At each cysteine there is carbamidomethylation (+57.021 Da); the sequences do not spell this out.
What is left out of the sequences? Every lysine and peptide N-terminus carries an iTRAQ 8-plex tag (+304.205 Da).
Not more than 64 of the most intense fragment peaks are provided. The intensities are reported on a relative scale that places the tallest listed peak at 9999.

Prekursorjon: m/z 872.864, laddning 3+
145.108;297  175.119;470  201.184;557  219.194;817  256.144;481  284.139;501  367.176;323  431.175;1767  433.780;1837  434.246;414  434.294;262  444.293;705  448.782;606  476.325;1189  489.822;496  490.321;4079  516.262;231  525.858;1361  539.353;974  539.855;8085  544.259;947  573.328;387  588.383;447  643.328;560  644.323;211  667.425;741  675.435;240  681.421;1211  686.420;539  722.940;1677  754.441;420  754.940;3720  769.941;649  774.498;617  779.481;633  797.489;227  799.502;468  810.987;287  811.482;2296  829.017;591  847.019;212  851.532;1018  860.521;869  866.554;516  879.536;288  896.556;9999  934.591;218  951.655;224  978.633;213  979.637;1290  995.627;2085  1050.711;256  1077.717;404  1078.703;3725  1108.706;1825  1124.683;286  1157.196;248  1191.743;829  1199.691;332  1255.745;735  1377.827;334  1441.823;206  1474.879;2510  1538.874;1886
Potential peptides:
* EKIVPWM[Oxidation]IVPLIQ[Deamidated]GVLR (very strong, 98%)
Formula: C109[13C]14H206N28[15N]2O29S; Theoretical neutral mass: 2615.5698 Da; Share of listed intensity explained: 79%; Backbone bonds with an ion: 13 of 16; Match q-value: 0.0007; Protein match: Iron starvation induced protein (ISIP2A, B7FYL2); Position in protein: 374-390; Neutral mass: 2615.570 Da
Peak assignments:
| m/z | ion |
|---|---|
| 175.119 | y1 |
| 256.144 | internal-PW-CO |
| 284.139 | internal-PW |
| 431.175 | internal-PWM[Oxidation] |
| 433.780 | b2++ |
| 444.293 | y4 |
| 448.782 | y8++ |
| 490.321 | b3++ |
| 539.855 | b4++ |
| 544.259 | internal-PWM[Oxidation]I |
| 573.328 | y5 |
| 588.383 | b5++ |
| 643.328 | internal-PWM[Oxidation]IV |
| 681.421 | b6++ |
| 686.420 | y6 |
| 754.940 | b7++ |
| 769.941 | y13++ |
| 799.502 | y7 |
| 811.482 | b8++ |
| 851.532 | precursor-CH4SO+++ |
| 866.554 | b2 |
| 879.536 | y8-NH3 |
| 896.556 | y8 |
| 979.637 | b3 |
| 995.627 | y9 |
| 1050.711 | a4 |
| 1078.703 | b4 |
| 1108.706 | y10 |
| 1191.743 | y11-CH4SO |
| 1255.745 | y11 |
| 1377.827 | y12-CH4SO |
| 1441.823 | y12 |
| 1474.879 | y13-CH4SO |
| 1538.874 | y13 |

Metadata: organism=Phaeodactylum tricornutum. The protein sample was treated with trypsin for digestion. Data were collected on LTQ Orbitrap Velos.